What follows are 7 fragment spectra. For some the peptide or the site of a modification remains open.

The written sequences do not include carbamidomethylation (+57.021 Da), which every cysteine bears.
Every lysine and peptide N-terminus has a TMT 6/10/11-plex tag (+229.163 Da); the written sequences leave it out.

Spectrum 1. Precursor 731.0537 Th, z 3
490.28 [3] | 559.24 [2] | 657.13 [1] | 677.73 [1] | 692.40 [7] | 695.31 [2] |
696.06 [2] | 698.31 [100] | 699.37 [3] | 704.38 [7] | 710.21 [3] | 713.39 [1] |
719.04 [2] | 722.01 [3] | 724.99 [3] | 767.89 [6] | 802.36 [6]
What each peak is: 490.28 (y3 +GGK); 692.40 (y5 +DS); 767.89 (y11-H3PO4^2); 802.36 (b11-H3PO4^2); 698.31 (precursor-H3PO4^3)
Matches:
  DLTTS[Phospho]SVEKDSGGK (very low)
  DLTTSSVEKDS[Phospho]GGK (very low)
  DLTTSS[Phospho]VEKDSGGK (very low)
  DLTT[Phospho]SSVEKDSGGK (very low)
Precursor neutral mass: 2190.139 Da

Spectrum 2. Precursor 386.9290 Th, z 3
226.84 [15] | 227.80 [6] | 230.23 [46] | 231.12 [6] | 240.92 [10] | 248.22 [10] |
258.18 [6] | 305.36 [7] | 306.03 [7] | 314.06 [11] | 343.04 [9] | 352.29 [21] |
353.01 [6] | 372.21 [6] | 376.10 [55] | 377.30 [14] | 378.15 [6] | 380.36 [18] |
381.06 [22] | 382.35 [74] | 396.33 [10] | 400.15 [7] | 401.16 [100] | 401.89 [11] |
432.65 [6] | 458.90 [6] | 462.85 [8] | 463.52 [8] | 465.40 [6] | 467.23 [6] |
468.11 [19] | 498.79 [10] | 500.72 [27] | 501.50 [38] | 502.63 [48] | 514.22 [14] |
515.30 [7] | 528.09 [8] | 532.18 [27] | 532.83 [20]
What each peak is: nothing assigned
Matches: no peptide assigned
Precursor neutral mass: 1157.765 Da

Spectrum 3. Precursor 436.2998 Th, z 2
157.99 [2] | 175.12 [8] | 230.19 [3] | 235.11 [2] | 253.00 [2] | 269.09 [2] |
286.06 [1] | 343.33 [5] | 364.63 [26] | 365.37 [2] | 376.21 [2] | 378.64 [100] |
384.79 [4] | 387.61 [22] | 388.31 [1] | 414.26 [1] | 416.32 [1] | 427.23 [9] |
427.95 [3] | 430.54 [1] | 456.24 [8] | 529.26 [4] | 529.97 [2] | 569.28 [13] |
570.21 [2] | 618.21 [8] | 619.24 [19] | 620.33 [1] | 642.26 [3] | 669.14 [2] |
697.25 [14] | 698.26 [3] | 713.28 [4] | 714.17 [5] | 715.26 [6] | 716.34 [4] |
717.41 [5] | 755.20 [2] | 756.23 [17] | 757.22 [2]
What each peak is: nothing assigned
Matches: none found
Precursor neutral mass: 870.585 Da

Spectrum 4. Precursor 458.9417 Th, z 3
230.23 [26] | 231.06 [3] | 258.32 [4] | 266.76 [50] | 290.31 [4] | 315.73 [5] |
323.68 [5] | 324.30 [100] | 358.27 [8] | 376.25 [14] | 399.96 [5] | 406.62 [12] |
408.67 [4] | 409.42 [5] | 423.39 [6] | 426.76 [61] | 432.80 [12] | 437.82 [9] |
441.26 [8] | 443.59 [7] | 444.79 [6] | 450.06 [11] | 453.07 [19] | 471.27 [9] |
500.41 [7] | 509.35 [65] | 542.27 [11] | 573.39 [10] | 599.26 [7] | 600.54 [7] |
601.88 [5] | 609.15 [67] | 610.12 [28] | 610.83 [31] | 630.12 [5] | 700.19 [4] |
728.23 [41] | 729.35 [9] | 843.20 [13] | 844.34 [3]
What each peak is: 376.25 (y1 +K); 266.76 (y2^2 +R); 324.30 (y3^2 +D); 509.35 (y7^2); 471.27 (b2 +QL); 542.27 (b3 +A); 599.26 (b4 +G); 728.23 (b5 +E); 358.27 (b1 or y1-H2O); 729.35 (b5 13C)
Matches:
  QLAGEDRK (medium)
  QLQEDRK (very low)
Precursor neutral mass: 1373.803 Da

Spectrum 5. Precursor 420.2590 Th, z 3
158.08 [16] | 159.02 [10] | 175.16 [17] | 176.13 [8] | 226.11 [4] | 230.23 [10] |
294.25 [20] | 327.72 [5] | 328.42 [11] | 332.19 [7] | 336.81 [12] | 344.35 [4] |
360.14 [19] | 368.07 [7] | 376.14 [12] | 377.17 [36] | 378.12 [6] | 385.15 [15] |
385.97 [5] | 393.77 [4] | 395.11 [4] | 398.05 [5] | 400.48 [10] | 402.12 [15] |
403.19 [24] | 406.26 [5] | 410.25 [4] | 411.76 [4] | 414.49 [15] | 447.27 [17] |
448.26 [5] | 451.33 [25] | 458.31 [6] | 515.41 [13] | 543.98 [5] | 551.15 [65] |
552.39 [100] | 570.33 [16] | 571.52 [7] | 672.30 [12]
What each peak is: nothing assigned
Matches: no reliable match
Precursor neutral mass: 1257.755 Da

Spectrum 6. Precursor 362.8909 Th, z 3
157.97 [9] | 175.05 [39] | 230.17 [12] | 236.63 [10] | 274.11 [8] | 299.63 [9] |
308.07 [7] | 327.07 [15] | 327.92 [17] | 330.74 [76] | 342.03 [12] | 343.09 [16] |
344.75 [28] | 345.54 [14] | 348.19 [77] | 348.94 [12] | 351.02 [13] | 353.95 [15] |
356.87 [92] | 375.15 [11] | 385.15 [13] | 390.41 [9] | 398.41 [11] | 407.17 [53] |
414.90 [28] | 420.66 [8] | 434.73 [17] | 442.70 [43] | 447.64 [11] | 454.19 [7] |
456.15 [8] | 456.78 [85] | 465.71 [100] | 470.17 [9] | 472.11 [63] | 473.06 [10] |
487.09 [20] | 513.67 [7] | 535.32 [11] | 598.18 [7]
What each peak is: 175.05 (y1 +R); 274.11 (y2 +V); 375.15 (y3 +T); 472.11 (y4 +P); 236.63 (y4^2); 351.02 (y6^2 +TQ); 487.09 (b2 +RT); 308.07 (b3^2 +Q); 407.17 (b5^2 +PT); 456.78 (b6^2 +V); 157.97 (y1-NH3); 454.19 (y4-H2O); 470.17 (b2-NH3); 598.18 (b3-NH3); 473.06 (y4 13C)
Matches:
  RTQPTVR (fairly high)
Chemical formula: C43[13C]4H84N15[15N]O13
From protein: Low-density lipoprotein receptor-related protein 1B (Lrp1b, Q9JI18)
Protein positions: 465-471
Protein's organism: Mus musculus
Precursor neutral mass: 1085.651 Da

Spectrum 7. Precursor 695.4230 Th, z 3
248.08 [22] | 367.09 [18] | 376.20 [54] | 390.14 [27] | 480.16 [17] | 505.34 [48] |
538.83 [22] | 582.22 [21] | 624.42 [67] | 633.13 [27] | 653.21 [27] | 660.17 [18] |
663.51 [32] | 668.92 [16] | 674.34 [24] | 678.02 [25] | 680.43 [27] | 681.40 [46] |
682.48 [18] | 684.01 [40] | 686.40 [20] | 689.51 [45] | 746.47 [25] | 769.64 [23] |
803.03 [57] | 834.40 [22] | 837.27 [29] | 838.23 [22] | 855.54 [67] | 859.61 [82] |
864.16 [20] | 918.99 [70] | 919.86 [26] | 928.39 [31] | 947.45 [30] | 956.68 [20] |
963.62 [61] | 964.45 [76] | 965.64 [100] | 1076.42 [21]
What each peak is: nothing assigned
Matches: unassigned
Precursor neutral mass: 2083.247 Da

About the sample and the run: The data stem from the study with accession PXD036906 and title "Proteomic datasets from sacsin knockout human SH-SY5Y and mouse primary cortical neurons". Organism(s): Mus musculus. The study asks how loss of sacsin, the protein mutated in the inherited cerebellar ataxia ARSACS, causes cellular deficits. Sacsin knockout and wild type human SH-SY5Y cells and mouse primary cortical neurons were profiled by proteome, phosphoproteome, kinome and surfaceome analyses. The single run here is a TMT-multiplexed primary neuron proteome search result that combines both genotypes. Digestion protease: trypsin. Fragmentation was carried out by CID. Fragments were measured at unit resolution, so match them within 0.5 m/z.